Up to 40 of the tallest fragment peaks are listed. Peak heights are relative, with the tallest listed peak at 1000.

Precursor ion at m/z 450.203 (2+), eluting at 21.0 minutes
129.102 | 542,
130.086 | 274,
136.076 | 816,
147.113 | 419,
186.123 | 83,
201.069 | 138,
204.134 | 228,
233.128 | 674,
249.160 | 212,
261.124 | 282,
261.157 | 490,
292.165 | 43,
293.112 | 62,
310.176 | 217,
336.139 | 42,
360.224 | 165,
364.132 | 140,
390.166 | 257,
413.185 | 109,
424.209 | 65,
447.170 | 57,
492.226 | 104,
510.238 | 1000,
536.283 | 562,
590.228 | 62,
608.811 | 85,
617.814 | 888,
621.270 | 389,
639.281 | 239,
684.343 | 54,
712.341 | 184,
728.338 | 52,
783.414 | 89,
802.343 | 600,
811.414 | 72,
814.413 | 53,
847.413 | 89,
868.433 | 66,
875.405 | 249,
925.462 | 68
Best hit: PYEPCYK (99%)
Modifications: none
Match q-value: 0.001
Species: Akkermansia muciniphila
Fragment assignments: y1-H2O 129.102 | y1-NH3 130.086 | immonium Y 136.076 | y1 147.113 | int PC 201.069 | a2 233.128 | b2 261.124 | y2-H2O 292.165 | int YE 293.112 | y2 310.176 | int PCY 364.132 | b3 390.166 | y3 413.185 | y4-H2O 492.226 | y4 510.238 | b5 590.228 | y5-H2O 621.270 | y5 639.281 | y6 802.343

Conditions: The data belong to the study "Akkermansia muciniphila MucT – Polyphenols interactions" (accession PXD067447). The sample was taken from Akkermansia muciniphila ATCC BAA-835. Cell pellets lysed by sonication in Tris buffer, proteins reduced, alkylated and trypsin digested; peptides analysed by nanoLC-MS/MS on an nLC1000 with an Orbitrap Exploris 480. Sample conditions: strain: MucT (ATCC BAA-835); material: cells; medium: basal medium; treatment: vehicle control; time: 21 h. Proteolytic enzyme: trypsin. Fragment spectra were generated by HCD and measured on Orbitrap Exploris 480.